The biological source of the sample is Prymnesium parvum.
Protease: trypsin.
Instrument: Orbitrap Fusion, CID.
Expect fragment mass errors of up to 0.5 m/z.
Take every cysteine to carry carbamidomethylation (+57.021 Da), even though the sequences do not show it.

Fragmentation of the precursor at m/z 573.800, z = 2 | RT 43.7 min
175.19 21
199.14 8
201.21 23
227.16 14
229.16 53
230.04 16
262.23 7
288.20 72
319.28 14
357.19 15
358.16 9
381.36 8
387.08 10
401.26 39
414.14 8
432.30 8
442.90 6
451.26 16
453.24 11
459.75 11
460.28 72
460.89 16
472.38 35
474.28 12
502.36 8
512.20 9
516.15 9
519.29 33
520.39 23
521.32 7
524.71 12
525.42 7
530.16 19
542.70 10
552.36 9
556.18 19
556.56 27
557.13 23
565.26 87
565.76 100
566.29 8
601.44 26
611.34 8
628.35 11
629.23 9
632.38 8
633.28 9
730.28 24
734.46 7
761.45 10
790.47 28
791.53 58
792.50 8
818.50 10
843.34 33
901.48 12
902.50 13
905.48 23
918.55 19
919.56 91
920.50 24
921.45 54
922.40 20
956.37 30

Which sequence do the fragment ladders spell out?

Precursor m/z 573.800 at 2+ works out to 1145.585 Da neutral mass.

y series, read from the C-terminus, starting from water plus a proton (19.018):
y2 262.23: +243.21 = tentatively D + K/Q, or E + N, or G + W, or R + S, order unknown
y3 319.28: +57.05 = G
y4 432.30: +113.02 = L/I
y5 519.29: +86.99 = S
y6 632.38: +113.09 = L/I
y8 790.47: +158.09 = tentatively A + S, or G + T, order unknown
y9 918.55: +128.08 = K/Q
Gap between the last y ion and the whole peptide (MH+): 228.04 = tentatively D + L/I, or E + V, or M + P, or N + N, order unknown

b series read N-terminus first; origin at a proton (1.007):
b2 229.16: +228.15 = tentatively D + L/I, or E + V, or M + P, or N + N, order unknown
b3 357.19: +128.03 = K/Q
b4 414.14: +56.95 = G
b6 628.35: +214.21 = tentatively D + V, or L/I + T, order unknown

Between the cleavages of b 414.14 and y 632.38, by the precursor mass: 101.08 = T

From these steps alone: (228.15 Da)(K/Q)GTLSLG(243.21 Da). I and L are not distinguished.

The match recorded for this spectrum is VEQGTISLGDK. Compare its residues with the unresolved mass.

228.15: VE, 228.111 by calculation
243.21: DK, 243.122 by calculation
Total: 1145.593 Da calculated, 1145.585 Da from the precursor.

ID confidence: secure
Fragment matches: 201.21 is a2, 229.16 is b2, 262.23 is y2, 319.28 is y3, 357.19 is b3, 414.14 is b4, 432.30 is y4, 459.75 is y9++, 502.36 is y5-NH3, 519.29 is y5, 565.26 is prec-H2O++, 565.76 is prec-NH3++, 611.34 is b6-NH3, 628.35 is b6, 632.38 is y6, 790.47 is y8, 901.48 is y9-NH3, 918.55 is y9